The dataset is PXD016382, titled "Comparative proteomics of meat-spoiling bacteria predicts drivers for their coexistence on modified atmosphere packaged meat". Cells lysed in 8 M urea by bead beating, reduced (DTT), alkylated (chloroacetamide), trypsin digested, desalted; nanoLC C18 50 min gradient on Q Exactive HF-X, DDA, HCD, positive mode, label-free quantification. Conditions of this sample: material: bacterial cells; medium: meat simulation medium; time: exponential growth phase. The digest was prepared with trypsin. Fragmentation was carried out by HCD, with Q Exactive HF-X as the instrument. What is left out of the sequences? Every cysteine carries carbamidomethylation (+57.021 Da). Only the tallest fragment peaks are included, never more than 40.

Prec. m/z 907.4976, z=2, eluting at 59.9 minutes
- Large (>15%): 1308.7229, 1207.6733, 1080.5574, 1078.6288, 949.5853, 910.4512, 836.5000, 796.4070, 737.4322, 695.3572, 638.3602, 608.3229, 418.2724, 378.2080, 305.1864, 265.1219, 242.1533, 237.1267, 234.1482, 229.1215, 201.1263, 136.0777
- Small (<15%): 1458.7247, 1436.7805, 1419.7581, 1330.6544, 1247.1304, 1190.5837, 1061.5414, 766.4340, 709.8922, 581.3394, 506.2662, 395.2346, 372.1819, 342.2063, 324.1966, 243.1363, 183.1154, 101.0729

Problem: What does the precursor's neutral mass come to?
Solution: 1812.981 Da, i.e. (m/z − 1.00728) × 2.

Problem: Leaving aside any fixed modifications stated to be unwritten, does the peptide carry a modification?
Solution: Nope.

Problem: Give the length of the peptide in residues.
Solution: 16 amino acid residues.

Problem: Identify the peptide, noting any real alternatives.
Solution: TYLQTEEIVVGYIASK
Chance of being right: 99%

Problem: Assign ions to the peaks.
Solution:
imm Q	101.0729
imm Y	136.0777
y2	234.1482
a2	237.1267
internal-LQ	242.1533
internal-EI	243.1363
b2	265.1219
y3	305.1864
internal-EEI	372.1819
b3	378.2080
y4	418.2724
b4	506.2662
y5	581.3394
y6	638.3602
y13-18^2	709.8922
y7	737.4322
y14-18^2	766.4340
y8	836.5000
y9	949.5853
y10	1078.6288
y11	1207.6733
y12	1308.7229
y13-17	1419.7581
y13	1436.7805
Probably mixed in: EVLEEWINHIQSYGLNTSGYVNR/3 at m/z 907.80, with b2 229.1215, b3 342.2063, y5 608.3229, y6 695.3572, y7 796.4070, y8 910.4512, y10 1080.5574, y12 1330.6544, y13 1458.7247